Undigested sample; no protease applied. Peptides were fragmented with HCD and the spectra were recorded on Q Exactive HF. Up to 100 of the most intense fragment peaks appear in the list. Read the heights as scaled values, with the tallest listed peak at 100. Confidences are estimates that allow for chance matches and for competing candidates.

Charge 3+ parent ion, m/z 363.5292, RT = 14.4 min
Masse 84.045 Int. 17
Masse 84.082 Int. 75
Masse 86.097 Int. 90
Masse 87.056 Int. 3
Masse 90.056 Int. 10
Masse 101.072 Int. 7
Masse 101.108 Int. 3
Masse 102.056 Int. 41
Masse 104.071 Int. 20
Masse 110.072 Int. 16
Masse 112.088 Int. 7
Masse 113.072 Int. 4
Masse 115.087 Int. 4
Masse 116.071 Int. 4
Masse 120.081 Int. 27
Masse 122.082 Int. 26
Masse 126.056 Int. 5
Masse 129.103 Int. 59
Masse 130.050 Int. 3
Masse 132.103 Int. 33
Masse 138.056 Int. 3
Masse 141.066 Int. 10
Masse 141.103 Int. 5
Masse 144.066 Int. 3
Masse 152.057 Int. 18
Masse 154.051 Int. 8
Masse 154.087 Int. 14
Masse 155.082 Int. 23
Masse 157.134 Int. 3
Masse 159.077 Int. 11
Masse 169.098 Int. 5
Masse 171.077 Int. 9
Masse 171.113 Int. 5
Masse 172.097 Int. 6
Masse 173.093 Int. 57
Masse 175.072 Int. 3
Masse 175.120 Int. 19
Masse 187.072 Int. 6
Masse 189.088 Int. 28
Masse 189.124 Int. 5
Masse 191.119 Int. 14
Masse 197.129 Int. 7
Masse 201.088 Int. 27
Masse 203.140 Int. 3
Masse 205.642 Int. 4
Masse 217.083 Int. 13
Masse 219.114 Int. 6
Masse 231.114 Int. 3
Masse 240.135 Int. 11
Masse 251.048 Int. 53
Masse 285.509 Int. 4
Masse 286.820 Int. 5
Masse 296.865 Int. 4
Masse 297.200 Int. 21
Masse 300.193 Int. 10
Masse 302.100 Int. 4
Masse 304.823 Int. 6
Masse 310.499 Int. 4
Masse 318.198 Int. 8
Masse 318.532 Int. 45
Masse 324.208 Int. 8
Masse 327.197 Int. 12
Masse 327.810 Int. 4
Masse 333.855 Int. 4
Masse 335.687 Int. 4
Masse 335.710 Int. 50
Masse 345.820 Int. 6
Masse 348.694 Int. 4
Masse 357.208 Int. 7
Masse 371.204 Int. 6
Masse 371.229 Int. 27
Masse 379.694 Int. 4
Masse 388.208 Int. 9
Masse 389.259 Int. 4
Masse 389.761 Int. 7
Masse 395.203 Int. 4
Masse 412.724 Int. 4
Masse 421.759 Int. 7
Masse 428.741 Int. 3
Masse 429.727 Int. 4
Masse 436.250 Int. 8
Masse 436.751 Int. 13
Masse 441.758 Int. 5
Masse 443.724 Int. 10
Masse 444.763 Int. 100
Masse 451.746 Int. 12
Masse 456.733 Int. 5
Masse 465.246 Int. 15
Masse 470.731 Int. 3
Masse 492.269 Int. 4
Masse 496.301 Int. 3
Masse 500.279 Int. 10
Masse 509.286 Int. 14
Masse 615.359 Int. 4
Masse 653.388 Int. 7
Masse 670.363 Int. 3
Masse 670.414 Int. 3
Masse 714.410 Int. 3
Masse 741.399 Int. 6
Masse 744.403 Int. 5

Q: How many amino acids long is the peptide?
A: The peptide has 9 residues.

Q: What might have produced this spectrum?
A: SEKEQRQAL 0.99

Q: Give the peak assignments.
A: {"84.045": "E-H2O immonium", "84.082": "K-NH3 immonium", "86.097": "L/I immonium", "101.072": "Q immonium", "101.108": "K immonium", "102.056": "E immonium", "112.088": "R-NH3 immonium", "132.103": "y1", "173.093": "b3++", "189.088": "a2", "203.140": "y2", "217.083": "b2", "379.694": "b6++", "436.751": "y7++", "443.724": "b7++", "470.731": "b8-NH3++", "492.269": "y8-H2O++", "615.359": "y5", "744.403": "y6"}

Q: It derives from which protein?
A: RUN and FYVE domain-containing protein 1 (RUFY1, Q96T51), residues 553 to 561.

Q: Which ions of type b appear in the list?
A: b2, b3, b6 and b7.

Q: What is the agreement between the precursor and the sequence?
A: Calculated m/z 363.5280 implies an error of +3.3 ppm.